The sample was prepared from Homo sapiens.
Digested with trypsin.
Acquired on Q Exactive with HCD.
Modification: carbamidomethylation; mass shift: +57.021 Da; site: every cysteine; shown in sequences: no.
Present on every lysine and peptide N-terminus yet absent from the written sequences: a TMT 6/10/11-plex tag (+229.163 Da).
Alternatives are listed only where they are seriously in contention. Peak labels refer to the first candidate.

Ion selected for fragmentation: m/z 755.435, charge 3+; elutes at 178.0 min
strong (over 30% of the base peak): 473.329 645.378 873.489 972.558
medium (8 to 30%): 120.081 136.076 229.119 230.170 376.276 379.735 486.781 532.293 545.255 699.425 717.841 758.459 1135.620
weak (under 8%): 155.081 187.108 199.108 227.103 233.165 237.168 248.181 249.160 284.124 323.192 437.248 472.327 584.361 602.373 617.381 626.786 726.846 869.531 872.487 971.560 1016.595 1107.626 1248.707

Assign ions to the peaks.
ion	m/z
y1	376.276
y2	473.329
y2++	237.168
y3	602.373
y4	699.425
y6	869.531
y7	1016.595
b4	532.293
b5	645.378
b6	758.459
b7	873.489
b8	972.558
b9	1135.620
b10	1248.707
y3-H2O	584.361
a5	617.381
a9	1107.626
int. GP	155.081
int. PE-CO	199.108
int. PE	227.103
int. LD	229.119
int. GPE	284.124
Imm-F	120.081
Imm-Y	136.076
intact tag	230.170

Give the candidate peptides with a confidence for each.
  STGGILDVYIFLGPEPK: 0.99

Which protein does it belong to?
Lysosomal alpha-glucosidase (GAA, P10253), residues 332 to 348.

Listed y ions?
y1, y2, y3, y4, y6 and y7.